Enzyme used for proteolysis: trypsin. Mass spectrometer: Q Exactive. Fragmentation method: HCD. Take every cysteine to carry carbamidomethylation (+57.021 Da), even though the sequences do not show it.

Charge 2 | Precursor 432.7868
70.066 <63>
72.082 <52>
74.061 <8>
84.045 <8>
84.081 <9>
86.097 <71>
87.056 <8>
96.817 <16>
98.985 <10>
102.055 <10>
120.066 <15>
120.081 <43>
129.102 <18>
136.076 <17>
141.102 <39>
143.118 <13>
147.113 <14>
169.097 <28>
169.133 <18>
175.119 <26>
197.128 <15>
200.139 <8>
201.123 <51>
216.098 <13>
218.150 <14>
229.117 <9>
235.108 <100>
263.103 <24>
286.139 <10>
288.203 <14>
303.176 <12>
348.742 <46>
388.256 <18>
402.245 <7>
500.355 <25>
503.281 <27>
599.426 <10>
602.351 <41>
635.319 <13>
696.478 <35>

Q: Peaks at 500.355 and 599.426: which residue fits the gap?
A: The separation is 99.071, consistent with valine (V) at residue mass 99.068.

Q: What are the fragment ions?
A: 86.097 immonium L/I | 70.066 immonium P | 72.082 immonium V | 348.742 y6^2+ | 141.102 a2 | 696.478 y6 | 169.097 b2 | 175.119 y1 | 500.355 y4 | 169.133 int. PV-28 | 197.128 int. PV | 599.426 y5

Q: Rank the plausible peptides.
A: PAPVLLVR
Posterior probability: 0.95
Could also be: none close

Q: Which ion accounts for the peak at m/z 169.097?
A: Ion b2 is the peak at m/z 169.097: the first 2 residues (PA), charge 1+.

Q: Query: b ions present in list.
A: b2.

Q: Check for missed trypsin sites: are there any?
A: Missed sites: 0.